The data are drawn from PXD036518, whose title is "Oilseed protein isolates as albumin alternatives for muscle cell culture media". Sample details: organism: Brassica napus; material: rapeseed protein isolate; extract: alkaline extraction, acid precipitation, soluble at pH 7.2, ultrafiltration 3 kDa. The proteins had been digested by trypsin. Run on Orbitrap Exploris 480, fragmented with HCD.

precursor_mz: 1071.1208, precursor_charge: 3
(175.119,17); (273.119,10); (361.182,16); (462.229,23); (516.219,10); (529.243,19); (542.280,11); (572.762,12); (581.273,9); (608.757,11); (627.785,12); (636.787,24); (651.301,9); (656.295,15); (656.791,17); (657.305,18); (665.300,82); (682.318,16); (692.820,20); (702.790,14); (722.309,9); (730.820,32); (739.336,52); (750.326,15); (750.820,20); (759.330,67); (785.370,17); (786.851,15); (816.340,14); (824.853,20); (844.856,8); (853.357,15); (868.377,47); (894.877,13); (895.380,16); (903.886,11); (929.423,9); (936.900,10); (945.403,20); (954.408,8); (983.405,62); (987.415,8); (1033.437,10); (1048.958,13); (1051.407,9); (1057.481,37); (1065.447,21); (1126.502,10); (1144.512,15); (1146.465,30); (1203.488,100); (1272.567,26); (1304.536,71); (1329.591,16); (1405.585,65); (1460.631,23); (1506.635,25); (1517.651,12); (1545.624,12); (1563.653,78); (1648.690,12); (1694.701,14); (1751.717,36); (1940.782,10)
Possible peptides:
1. LPGHHDQSGQSQGMGMGTTTGYDEGGYTGER (confidence 0.99)
Chemical formula: C130H195N41O51S2 | Error: +1.2 ppm | Share of listed intensity explained: 90% | Bonds covered: 23 of 30 | Measured neutral mass: 3210.341 Da
Ions assigned: 175.119 y1, 361.182 y3, 462.229 y4, 682.318 y6, 739.336 y7, 868.377 y8, 983.405 y9, 1146.465 y10, 1203.488 y11, 1304.536 y12, 1405.585 y13, 1506.635 y14, 1563.653 y15, 1694.701 y16, 1751.717 y17, 542.280 b5, 657.305 b6, 785.370 b7, 929.423 b9, 1057.481 b10, 529.243 b10(2+), 1144.512 b11, 572.762 b11(2+), 1272.567 b12, 636.787 b12(2+), 1329.591 b13, 665.300 b13(2+), 1460.631 b14, 730.820 b14(2+), 1517.651 b15, 759.330 b15(2+), 1648.690 b16, 824.853 b16(2+), 853.357 b17(2+), 903.886 b18(2+), 954.408 b19(2+), 1033.437 b21(2+), 722.309 y7-NH3, 1126.502 b11-H2O, 627.785 b12-H2O(2+), 656.295 b13-H2O(2+), 656.791 b13-NH3(2+), 750.326 b15-H2O(2+), 750.820 b15-NH3(2+), 816.340 b16-NH3(2+), 894.877 b18-H2O(2+), 895.380 b18-NH3(2+), 945.403 b19-H2O(2+), 1065.447 parent-NH3(3+), 273.119 QSG internal